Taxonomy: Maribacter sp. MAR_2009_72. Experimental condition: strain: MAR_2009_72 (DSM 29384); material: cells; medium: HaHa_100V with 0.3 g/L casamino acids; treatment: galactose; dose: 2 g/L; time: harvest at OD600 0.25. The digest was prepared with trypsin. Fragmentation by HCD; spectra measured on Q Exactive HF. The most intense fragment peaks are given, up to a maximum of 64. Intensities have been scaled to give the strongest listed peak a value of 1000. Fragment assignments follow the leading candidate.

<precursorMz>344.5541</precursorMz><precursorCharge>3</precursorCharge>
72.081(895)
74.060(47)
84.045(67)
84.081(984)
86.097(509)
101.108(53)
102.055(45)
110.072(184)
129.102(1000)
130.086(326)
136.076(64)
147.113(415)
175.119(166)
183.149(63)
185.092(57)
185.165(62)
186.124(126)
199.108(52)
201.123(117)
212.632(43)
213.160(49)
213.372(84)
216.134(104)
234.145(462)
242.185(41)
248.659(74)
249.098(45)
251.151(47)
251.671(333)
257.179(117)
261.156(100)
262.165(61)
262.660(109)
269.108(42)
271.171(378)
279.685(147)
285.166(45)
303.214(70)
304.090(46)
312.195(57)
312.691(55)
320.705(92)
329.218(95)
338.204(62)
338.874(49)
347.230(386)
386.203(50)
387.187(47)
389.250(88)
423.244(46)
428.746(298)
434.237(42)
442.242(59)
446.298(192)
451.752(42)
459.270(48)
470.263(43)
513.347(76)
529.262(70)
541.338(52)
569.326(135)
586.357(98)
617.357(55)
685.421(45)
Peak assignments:
147.113  y1
74.060  y1++
234.145  y2
347.230  y3
446.298  y4
129.102  b2++
586.357  b5
685.421  b6
130.086  y1-NH3
216.134  y2-H2O
329.218  y3-H2O
470.263  b4-NH3
569.326  b5-NH3
285.166  b5-NH3++
101.108  a1
185.165  internal VL-CO
201.123  internal LS
213.160  internal VL
72.081  immonium V
84.045  immonium E-H2O
84.081  immonium K-NH3
86.097  immonium L/I
102.055  immonium E
Proposed peptides: {"KKTEVVLSK": "99%"}
Modifications: none; Molecular formula: C46H86N12O14; Theoretical neutral mass: 1030.6386 Da; Precursor mass error: +1.8 ppm; Share of listed intensity explained: 62%; Cleavages seen: 5 of 8; Neutral mass: 1030.640 Da; Order not fixed by the main ion series: T3-V5